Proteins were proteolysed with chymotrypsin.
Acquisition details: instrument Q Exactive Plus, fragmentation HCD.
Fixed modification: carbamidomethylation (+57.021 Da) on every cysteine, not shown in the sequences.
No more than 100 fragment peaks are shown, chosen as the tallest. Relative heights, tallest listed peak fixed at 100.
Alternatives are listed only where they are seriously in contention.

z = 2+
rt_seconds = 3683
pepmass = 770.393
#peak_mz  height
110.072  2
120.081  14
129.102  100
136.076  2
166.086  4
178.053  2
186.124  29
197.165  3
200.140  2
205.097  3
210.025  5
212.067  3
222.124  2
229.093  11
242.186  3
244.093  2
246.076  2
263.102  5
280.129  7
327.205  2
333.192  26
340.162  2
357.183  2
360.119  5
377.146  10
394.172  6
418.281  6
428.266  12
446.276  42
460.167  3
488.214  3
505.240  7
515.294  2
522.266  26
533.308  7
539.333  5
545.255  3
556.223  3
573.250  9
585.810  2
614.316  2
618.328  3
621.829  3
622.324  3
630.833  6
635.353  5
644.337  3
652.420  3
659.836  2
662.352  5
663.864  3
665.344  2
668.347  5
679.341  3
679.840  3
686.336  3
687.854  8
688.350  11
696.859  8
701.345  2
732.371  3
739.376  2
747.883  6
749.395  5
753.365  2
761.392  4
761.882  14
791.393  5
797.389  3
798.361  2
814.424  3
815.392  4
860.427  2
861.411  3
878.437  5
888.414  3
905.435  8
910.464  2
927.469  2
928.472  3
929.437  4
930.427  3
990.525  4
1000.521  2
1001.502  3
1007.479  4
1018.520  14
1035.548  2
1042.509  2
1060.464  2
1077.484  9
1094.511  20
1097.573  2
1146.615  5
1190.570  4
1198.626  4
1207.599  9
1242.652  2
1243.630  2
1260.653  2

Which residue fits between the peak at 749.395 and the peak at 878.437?
Measured gap 129.042 versus residue mass 129.043: a match to glutamate (E).

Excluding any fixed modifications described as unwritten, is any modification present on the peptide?
No modifications to list.

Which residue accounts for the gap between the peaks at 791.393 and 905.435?
gap=114.042; residue=asparagine (N); residue mass=114.043

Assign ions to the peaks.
{"446.276": "b4", "186.124": "internal-GK", "333.192": "b3", "522.266": "y4", "1094.511": "y9", "120.081": "immonium F", "761.882": "p-NH3²⁺", "1018.520": "b9", "428.266": "b4-H2O", "229.093": "internal-NN", "688.350": "y12-NH3²⁺", "377.146": "y3-NH3", "1077.484": "y9-NH3", "1207.599": "y10", "905.435": "b8", "696.859": "y12²⁺", "687.854": "b12²⁺", "505.240": "y4-NH3", "280.129": "y2", "533.308": "b5", "394.172": "y3", "418.281": "a4", "630.833": "b11²⁺", "668.347": "y11²⁺", "1146.615": "b10", "662.352": "b6", "791.393": "b7", "749.395": "y6", "878.437": "y7", "263.102": "y2-NH3", "635.353": "y5", "1190.570": "y10-NH3", "1007.479": "y8", "990.525": "a9", "761.392": "p-H2O²⁺", "166.086": "y1", "205.097": "b2", "1001.502": "b9-NH3", "460.167": "internal-SEEN", "622.324": "b11-NH3²⁺", "242.186": "internal-KI", "861.411": "y7-NH3", "888.414": "b8-NH3", "644.337": "b6-H2O", "679.840": "b12-NH3²⁺ 13C", "732.371": "y6-NH3", "618.328": "y5-NH3", "621.829": "b11-H2O²⁺", "679.341": "b12-NH3²⁺", "659.836": "y11-NH3²⁺", "860.427": "y7-H2O", "1260.653": "b11", "515.294": "b5-H2O", "1242.652": "b11-H2O", "1243.630": "b11-NH3", "244.093": "internal-EN"}

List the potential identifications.
- FGKISEENIKNNF - confident

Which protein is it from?
AP-2 complex subunit mu (AP2M1, Q96CW1), residues 93 to 105.

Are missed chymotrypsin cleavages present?
1, namely after F1.

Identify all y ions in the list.
y1, y2, y3, y4, y5, y6, y7, y8, y9, y10, y11 and y12.